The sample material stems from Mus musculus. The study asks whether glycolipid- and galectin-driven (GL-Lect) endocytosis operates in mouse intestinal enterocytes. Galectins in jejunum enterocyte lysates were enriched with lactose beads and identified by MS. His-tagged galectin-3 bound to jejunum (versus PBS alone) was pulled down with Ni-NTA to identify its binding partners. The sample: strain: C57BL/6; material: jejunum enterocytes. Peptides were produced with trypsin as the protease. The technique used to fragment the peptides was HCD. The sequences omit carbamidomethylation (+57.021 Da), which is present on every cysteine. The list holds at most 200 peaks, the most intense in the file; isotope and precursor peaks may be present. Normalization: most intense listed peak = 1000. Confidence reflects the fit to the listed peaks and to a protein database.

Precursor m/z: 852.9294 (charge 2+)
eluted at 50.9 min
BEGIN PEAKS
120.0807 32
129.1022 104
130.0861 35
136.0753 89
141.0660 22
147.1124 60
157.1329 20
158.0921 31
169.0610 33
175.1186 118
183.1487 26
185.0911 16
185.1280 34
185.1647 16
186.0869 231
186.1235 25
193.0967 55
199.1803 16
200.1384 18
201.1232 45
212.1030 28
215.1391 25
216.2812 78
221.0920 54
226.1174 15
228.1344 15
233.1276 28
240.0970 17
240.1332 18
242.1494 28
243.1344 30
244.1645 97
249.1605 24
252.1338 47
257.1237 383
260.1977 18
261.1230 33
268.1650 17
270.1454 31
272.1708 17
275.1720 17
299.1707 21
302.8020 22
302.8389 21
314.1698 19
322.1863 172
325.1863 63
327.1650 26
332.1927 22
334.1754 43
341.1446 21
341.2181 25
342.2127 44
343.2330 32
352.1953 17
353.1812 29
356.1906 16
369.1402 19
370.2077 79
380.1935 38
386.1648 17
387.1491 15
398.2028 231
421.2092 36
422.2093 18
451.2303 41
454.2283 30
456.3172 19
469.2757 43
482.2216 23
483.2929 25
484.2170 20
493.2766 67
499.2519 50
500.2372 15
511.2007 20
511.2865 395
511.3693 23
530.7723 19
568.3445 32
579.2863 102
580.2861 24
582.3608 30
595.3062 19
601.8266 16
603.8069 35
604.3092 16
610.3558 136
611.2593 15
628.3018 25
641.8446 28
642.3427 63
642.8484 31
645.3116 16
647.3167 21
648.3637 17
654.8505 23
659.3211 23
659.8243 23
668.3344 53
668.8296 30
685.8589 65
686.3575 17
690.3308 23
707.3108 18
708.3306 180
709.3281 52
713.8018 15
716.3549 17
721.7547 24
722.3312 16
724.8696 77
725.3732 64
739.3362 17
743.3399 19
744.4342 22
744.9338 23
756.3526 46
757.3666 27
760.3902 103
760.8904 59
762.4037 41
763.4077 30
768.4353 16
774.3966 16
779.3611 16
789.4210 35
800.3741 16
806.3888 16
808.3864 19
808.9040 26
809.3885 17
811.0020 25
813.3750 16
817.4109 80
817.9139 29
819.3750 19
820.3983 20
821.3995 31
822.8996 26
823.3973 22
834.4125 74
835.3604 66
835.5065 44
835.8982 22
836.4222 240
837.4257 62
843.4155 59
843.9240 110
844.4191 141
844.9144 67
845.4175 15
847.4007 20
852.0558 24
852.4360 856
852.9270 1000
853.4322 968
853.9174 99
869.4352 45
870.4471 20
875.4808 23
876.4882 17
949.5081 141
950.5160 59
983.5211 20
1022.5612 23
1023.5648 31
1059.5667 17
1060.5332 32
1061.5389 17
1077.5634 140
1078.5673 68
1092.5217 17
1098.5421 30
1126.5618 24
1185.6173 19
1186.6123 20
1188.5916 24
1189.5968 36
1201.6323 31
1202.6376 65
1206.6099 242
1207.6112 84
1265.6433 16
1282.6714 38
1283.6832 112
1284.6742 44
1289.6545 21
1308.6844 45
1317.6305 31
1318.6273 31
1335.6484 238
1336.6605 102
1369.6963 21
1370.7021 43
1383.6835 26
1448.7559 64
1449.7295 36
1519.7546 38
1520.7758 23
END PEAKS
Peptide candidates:
#1 ANALEEQLKEQEFR - confident, 99%
Modified residues: none | Formula: C73H117N21O26 | Calculated monoisotopic mass: 1703.8479 Da | Backbone bonds with an ion: 13 of 13 | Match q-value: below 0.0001 | Species: Mus musculus | Residues whose order the peaks leave open: none
Peak labels: 175.1186 -> y1+ | 322.1863 -> y2+ | 451.2303 -> y3+ | 579.2863 -> y4+ | 708.3306 -> y5+ | 836.4222 -> y6+ | 949.5081 -> y7+ | 1077.5634 -> y8+ | 1206.6099 -> y9+ | 603.8069 -> y9++ | 1335.6484 -> y10+ | 668.3344 -> y10++ | 724.8696 -> y11++ | 1519.7546 -> y12+ | 760.3902 -> y12++ | 817.4109 -> y13++ | 186.0869 -> b2+ | 257.1237 -> b3+ | 370.2077 -> b4+ | 499.2519 -> b5+ | 756.3526 -> b7+ | 869.4352 -> b8+ | 1126.5618 -> b10+ | 1383.6835 -> b12+ | 1059.5667 -> y8-H2O+ | 1060.5332 -> y8-NH3+ | 530.7723 -> y8-NH3++ | 1188.5916 -> y9-H2O+ | 1189.5968 -> y9-NH3+ | 1317.6305 -> y10-H2O+ | 1318.6273 -> y10-NH3+ | 659.3211 -> y10-H2O++ | 716.3549 -> y11-NH3++ | 808.9040 -> y13-NH3++ | 169.0610 -> b2-NH3+ | 240.0970 -> b3-NH3+ | 352.1953 -> b4-H2O+ | 353.1812 -> b4-NH3+ | 482.2216 -> b5-NH3+ | 611.2593 -> b6-NH3+ | 757.3666 -> b13-NH3++ | 158.0921 -> a2+ | 342.2127 -> a4+ | 843.9240 -> parent-H2O++ | 844.4191 -> parent-NH3++ | 852.9270 -> parent++ | 157.1329 -> int AL-CO | 185.1280 -> int AL | 215.1391 -> int LE-CO | 242.1494 -> int QL | 243.1344 -> int LE | 299.1707 -> int NAL | 314.1698 -> int ALE | 369.1402 -> int EEQ-H2O | 387.1491 -> int EEQ | 500.2372 -> int LEEQ | 120.0807 -> imm F | 580.2861 -> y4+ M+1 | 604.3092 -> y9++ M+1 | 659.8243 -> y10-H2O++ M+1 | 709.3281 -> y5+ M+1 | 725.3732 -> y11++ M+1 | 760.8904 -> y12++ M+1 | 817.9139 -> y13++ M+1 | 837.4257 -> y6+ M+1 | 844.9144 -> parent-NH3++ M+1 | 845.4175 -> parent-NH3++ M+2 | 853.4322 -> parent++ M+1 | 950.5160 -> y7+ M+1 | 1061.5389 -> y8-NH3+ M+1 | 1078.5673 -> y8+ M+1 | 1207.6112 -> y9+ M+1 | 1336.6605 -> y10+ M+1